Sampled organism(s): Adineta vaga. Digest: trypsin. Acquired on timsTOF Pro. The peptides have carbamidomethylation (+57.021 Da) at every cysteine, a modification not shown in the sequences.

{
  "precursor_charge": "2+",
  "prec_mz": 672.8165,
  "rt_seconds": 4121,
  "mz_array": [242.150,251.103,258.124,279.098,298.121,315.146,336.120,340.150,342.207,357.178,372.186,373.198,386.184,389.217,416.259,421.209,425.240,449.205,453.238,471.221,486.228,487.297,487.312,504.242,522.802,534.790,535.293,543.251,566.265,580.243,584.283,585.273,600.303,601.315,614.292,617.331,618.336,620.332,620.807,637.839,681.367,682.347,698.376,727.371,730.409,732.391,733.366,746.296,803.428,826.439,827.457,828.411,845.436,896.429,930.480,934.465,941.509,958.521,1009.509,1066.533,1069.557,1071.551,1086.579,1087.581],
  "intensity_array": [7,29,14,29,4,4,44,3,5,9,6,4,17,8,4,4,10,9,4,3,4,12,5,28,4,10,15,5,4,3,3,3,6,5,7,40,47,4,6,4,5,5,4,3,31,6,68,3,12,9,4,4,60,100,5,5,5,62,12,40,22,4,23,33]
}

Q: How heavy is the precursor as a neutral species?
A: The m/z less the proton mass (1.00728), all multiplied by 2, is 1343.618 Da.

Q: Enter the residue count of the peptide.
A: The peptide is 11 residues long.

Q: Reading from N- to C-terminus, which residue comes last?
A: Arginine, written R.

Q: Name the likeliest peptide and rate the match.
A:
1. DYGLYDMAQLR - 99%

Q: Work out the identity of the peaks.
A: 242.15 -> internal QL, 251.10 -> a2, 279.10 -> b2, 336.12 -> b3, 416.26 -> y3, 421.21 -> a4, 449.21 -> b4, 487.30 -> y4, 601.32 -> y5-NH3, 618.34 -> y5, 733.37 -> y6, 896.43 -> y7, 1009.51 -> y8, 1066.53 -> y9

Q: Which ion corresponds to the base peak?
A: m/z 896.429 is y7: the last 7 residues (YDMAQLR), charge 1+.

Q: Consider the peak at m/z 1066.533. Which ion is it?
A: At m/z 1066.533 the ion is y9, which denotes the last 9 residues (GLYDMAQLR), charge 1+.